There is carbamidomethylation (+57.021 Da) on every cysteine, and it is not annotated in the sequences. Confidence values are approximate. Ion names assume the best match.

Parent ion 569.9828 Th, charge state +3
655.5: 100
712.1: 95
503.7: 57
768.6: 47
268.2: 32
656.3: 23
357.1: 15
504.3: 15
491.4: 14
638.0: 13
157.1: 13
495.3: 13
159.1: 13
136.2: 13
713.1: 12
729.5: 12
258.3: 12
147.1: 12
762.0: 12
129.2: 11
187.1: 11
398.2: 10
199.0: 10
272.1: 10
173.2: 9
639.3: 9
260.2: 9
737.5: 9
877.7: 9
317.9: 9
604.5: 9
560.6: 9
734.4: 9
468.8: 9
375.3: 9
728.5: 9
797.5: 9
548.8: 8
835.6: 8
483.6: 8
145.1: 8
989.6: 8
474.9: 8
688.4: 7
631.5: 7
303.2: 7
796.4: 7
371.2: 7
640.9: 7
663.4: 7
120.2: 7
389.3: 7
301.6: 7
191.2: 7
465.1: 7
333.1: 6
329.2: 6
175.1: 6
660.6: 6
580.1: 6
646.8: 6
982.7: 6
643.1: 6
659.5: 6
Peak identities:
175.1	y1
333.1	y3
737.5	y7
503.7	y9 2+
655.5	y12 2+
712.1	y13 2+
768.6	y14 2+
173.2	b2
688.4	b13 2+
157.1	y1-H2O
989.6	y9-NH3
268.2	b3-H2O
145.1	a2
258.3	a3
371.2	a4
Leading candidate: ATLLGMDLRPHLGTGR
Estimated confidence: 99%
Formula: C73H126N24O21S
Monoisotopic mass: 1706.9250 Da
Precursor error: +0.9 ppm
Bonds covered: 7 of 15
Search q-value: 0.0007
Observed mass: 1706.927 Da
Stretches of unproven order: A1-T2, G5-D7, L8-R9, P10-G13, T14-G15

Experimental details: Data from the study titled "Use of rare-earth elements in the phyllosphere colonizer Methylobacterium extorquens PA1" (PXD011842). Sample: Methylorubrum extorquens PA1. Sample conditions: strain: PA1; material: bacterial cells; setting: in planta (Arabidopsis thaliana phyllosphere). Digested with trypsin. Peptides were fragmented with HCD and the spectra were recorded on Orbitrap Fusion. Fragment tolerance: 0.5 m/z.